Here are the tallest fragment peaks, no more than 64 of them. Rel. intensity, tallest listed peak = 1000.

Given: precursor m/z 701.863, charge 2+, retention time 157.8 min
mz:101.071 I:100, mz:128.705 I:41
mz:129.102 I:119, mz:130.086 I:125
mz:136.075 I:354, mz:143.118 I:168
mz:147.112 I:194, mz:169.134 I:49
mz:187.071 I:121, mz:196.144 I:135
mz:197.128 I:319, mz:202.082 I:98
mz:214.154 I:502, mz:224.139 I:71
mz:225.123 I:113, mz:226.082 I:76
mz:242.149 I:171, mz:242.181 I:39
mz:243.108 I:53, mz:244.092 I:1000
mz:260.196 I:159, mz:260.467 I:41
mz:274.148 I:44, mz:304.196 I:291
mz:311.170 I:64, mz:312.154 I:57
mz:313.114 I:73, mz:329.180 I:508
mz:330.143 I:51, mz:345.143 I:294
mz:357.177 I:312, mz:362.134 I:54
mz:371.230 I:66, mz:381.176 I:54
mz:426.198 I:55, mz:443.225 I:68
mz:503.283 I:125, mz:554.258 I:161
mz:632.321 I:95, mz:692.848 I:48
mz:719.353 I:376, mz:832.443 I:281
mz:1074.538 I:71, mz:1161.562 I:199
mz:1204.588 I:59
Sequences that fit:
- QLSNQLSENELK - 0.99
Mods: none
Formula: C58H99N17O23
Share of listed intensity explained: 71%
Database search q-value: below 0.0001
From protein: CD59 glycoprotein (CD59, F6SUS4)
Protein's organism: Callithrix jacchus
Measured neutral mass: 1401.711 Da
Order not shown by the fragments: Q1-L2, N9-E10
Matched peaks: 147.11: y1; 260.20: y2; 503.28: y4; 632.32: y5; 719.35: y6; 832.44: y7; 1074.54: y9; 1161.56: y10; 242.15: b2; 329.18: b3; 443.23: b4; 129.10: y1-H2O; 130.09: y1-NH3; 371.23: y3-H2O; 224.14: b2-H2O; 225.12: b2-NH3; 311.17: b3-H2O; 312.15: b3-NH3; 426.20: b4-NH3; 554.26: b5-NH3; 101.07: a1; 214.15: a2; 692.85: precursor-H2O²⁺; 202.08: SN internal; 226.08: EN-H2O internal; 243.11: NQ internal; 244.09: EN internal; 357.18: NEL internal

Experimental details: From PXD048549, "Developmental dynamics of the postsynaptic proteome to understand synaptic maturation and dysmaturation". Species listed for the study: Callithrix jacchus and Mus musculus. The sample: health: normal; time: adult; extract: postsynaptic density fraction. The digestion used trypsin. Data were collected with HCD fragmentation on Q Exactive HF-X.